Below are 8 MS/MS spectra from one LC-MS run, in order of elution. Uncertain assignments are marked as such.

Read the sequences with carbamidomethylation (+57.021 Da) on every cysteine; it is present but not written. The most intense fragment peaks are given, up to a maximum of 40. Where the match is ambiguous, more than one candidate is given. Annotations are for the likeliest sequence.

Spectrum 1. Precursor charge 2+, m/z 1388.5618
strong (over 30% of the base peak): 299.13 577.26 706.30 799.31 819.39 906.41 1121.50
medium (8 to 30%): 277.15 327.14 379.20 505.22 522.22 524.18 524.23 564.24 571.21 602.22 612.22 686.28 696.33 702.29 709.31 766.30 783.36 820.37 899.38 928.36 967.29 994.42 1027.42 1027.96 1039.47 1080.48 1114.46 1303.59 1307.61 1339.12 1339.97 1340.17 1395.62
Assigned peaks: y5 (577.26), y6 (706.30), y7 (819.39), y8 (906.41), y10 (1121.50), y12 (1307.61), b2 (327.14), b4 (571.21), b6 (799.31), b7 (928.36), b8 (1027.42), b9 (1114.46), a2 (299.13)
Candidates, best first: {"YYEDLDEVSSTS[Phospho]SVSQSLESEDAR": "40%", "YYEDLDEVSS[Phospho]TSSVSQSLESEDAR": "30%", "YYEDLDEVS[Phospho]STSSVSQSLESEDAR": "15%", "YYEDLDEVSST[Phospho]SSVSQSLESEDAR": "10%"}
The peaks do not settle the modification site.
Organism: Homo sapiens
Observed mass: 2775.109 Da

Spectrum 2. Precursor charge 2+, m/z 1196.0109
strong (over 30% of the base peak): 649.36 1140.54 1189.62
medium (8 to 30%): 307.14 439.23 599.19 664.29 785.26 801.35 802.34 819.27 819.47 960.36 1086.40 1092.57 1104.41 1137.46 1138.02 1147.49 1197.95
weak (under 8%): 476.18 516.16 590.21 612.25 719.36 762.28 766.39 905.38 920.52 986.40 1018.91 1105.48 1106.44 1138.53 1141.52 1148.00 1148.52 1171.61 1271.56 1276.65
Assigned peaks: y3 (439.23), y5 (649.36), y7 (819.47), y8 (920.52), y10 (1092.57), y11 (1189.62), y12 (1276.65), y15++ (766.39), y11-H2O (1171.61), b5-H3PO4 (476.18), b7-H3PO4 (590.21), b11-H3PO4 (960.36), b13-H3PO4 (1104.41)
Candidates, best first: {"GSFS[Phospho]DGGDGPTGSPGDTGIPLTYR": "50%", "GS[Phospho]FSDGGDGPTGSPGDTGIPLTYR": "35%", "something else": "15%"}
The peaks do not settle the modification site.
Organism: Homo sapiens
Observed mass: 2390.007 Da

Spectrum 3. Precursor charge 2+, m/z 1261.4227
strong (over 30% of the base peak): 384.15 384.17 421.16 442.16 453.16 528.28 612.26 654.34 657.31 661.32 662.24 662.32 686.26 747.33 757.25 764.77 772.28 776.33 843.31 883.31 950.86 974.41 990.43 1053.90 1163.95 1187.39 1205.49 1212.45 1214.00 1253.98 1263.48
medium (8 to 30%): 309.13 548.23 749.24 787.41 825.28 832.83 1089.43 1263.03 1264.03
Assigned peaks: y5 (661.32), y6 (776.33), b3 (384.15), b5 (662.24), y8-H3PO4 (974.41), y9-H3PO4 (1089.43), y13-H3PO4++ (825.28), precursor-H3PO4++ (1212.45), internal YYD (442.16)
Candidates, best first: {"GYYYDLDDS[Phospho]YDES[Phospho]DEEEVR": "85%", "something else": "15%"}
Calculated mass: 2520.8407 Da
Intensity explained: 27%
Organism: Homo sapiens
Observed mass: 2520.831 Da

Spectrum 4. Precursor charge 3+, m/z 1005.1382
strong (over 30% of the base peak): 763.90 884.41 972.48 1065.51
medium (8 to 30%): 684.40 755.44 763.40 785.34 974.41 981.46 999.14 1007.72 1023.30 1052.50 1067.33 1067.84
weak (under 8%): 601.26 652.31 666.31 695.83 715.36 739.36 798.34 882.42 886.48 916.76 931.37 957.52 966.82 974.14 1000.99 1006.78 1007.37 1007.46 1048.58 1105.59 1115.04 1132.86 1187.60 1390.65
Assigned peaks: y6 (739.36), y10 (1105.59), y14++ (763.40), y16++ (882.42), y20++ (1065.51), y21++ (1115.04), b9 (785.34), b10 (884.41), b11 (981.46), b12 (1052.50), b16-H3PO4 (1390.65), precursor-H3PO4+++ (972.48), precursor-H2O+++ (999.14)
Candidates, best first: {"GPEGGSTAQVPAPTAS[Phospho]PPPEGPVLTFQSEK": "80%", "GPEGGSTAQVPAPT[Phospho]ASPPPEGPVLTFQSEK": "10%"}
The peaks do not settle the modification site.
Organism: Homo sapiens
Observed mass: 3012.393 Da

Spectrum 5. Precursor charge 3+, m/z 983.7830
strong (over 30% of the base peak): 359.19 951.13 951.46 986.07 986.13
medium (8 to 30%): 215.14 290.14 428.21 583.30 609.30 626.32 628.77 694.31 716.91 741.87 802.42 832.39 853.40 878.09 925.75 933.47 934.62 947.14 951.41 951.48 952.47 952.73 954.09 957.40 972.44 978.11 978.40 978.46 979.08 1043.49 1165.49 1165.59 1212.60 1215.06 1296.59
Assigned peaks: y7 (802.42), y10 (1165.59), y10++ (583.30), y13++ (741.87), y22++ (1212.60), b4 (359.19), b5-H3PO4 (428.21), b7-H3PO4 (626.32), precursor-H3PO4+++ (951.13), precursor-NH3+++ (978.11), precursor-H3PO4+++ isotope (951.46)
Candidates, best first: {"SSAIS[Phospho]PTPEISSETPGYIYSSNFHAVK": "25%", "S[Phospho]SAISPTPEISSETPGYIYSSNFHAVK": "15%", "SSAISPTPEISSET[Phospho]PGYIYSSNFHAVK": "10%", "something else": "50%"}
The peaks do not settle the modification site.
Observed mass: 2948.327 Da

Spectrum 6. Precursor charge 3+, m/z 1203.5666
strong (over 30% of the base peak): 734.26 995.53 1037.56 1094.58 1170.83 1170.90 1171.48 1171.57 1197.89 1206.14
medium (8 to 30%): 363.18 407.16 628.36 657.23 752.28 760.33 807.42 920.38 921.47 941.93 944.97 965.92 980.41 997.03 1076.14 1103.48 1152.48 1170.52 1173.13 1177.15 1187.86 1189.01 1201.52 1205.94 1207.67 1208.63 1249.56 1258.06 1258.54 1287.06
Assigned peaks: y3 (363.18), y9 (1037.56), y10 (1094.58), y11 (1207.67), b3 (407.16), b6 (752.28), b20++ (1201.52), b21++ (1258.06), b6-H2O (734.26), b21-NH3++ (1249.56), precursor-H3PO4+++ (1170.90), precursor-NH3+++ (1197.89)
Candidates, best first: {"YQDEDTPPQEHIS[Phospho]PQITNEVIGPELVHVSEK": "40%", "YQDEDTPPQEHISPQIT[Phospho]NEVIGPELVHVSEK": "15%", "something else": "45%"}
The peaks do not settle the modification site.
Observed mass: 3607.678 Da

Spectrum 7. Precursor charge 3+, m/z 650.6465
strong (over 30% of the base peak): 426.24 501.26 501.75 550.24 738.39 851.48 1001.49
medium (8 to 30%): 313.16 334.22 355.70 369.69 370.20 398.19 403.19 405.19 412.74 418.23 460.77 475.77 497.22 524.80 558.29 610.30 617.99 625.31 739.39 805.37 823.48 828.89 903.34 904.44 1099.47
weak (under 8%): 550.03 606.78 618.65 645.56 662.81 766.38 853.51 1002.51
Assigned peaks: y7 (903.34), y9 (1099.47), y9++ (550.24), y10++ (606.78), b5 (625.31), b5++ (313.16), b6 (738.39), b7 (851.48), b7++ (426.24), y4-NH3 (501.26), y7-H3PO4 (805.37), y7-H3PO4++ (403.19), y8-H3PO4 (904.44), y9-H3PO4 (1001.49), b14-H2O++ (828.89), a7 (823.48), precursor-H3PO4+++ (617.99), internal DHML (497.22)
Candidates, best first: {"LKDHMLIPVSMS[Phospho]ELEK": "70%", "LKDHMLIPVS[Phospho]MSELEK": "20%"}
The peaks do not settle the modification site.
Organism: Homo sapiens
Observed mass: 1948.918 Da

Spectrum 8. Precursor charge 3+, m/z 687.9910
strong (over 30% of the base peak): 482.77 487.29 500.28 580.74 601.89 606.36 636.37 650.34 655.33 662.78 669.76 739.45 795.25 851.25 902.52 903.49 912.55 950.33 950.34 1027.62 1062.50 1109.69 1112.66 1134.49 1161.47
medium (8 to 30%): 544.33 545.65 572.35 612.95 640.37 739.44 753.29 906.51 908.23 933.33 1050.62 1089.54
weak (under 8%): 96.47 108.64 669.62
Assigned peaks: y8 (950.34), y10++ (580.74), b6 (640.37), b7 (739.45), b8 (902.52), b9++ (500.28), b10 (1112.66), b11++ (606.36), y7-H3PO4 (753.29), y8-NH3 (933.33), y10-H3PO4 (1062.50), precursor-H3PO4+++ (655.33)
Candidates, best first: {"GKPIFPVYPLVGS[Phospho]SS[Phospho]PTR": "40%", "GKPIFPVYPLVGSS[Phospho]S[Phospho]PTR": "15%", "GKPIFPVYPLVGSSS[Phospho]PT[Phospho]R": "10%", "GKPIFPVYPLVGS[Phospho]S[Phospho]SPTR": "10%", "something else": "25%"}
The peaks do not settle the modification site.
Observed mass: 2060.951 Da

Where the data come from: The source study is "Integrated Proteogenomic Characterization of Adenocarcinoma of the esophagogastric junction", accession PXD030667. The origin of the sample is Homo sapiens. Proteins were digested with trypsin. The measurements were made on autoflex.